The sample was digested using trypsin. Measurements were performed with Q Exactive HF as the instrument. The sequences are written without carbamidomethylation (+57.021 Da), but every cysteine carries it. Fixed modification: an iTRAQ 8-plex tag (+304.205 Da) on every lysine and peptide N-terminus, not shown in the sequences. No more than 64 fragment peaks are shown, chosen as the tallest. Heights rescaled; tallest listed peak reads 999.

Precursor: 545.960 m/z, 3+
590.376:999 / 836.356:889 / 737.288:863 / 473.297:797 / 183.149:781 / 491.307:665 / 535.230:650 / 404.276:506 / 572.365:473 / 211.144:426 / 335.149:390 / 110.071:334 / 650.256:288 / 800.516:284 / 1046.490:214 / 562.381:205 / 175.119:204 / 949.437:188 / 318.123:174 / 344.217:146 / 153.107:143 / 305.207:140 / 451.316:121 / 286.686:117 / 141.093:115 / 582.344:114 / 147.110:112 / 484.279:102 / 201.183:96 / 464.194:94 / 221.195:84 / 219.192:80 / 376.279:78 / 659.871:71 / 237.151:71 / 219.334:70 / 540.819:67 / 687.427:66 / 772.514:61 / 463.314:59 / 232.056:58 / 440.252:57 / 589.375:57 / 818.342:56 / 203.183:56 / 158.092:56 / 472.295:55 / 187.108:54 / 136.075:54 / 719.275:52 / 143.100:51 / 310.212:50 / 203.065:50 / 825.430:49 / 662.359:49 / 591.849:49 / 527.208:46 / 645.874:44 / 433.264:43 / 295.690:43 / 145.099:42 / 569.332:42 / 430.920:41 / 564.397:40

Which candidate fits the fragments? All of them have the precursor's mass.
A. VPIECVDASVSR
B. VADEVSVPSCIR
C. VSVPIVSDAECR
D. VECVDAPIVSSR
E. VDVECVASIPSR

C. b and y ions matched to peaks: 2 for A, 2 for B, 14 for C, 2 for D and 3 for E.

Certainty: confident
Interpreted peaks: 175.119 [y1] | 335.149 [y2] | 464.194 [y3] | 535.230 [y4] | 650.256 [y5] | 737.288 [y6] | 836.356 [y7] | 949.437 [y8] | 1046.490 [y9] | 404.276 [b1] | 491.307 [b2] | 590.376 [b3] | 687.427 [b4] | 800.516 [b5] | 158.092 [y1-NH3] | 318.123 [y2-NH3] | 719.275 [y6-H2O] | 818.342 [y7-H2O] | 473.297 [b2-H2O] | 572.365 [b3-H2O] | 463.314 [a2] | 562.381 [a3] | 183.149 [int. PI-CO] | 187.108 [int. SV] | 203.065 [int. SD] | 211.144 [int. PI] | 310.212 [int. VPI]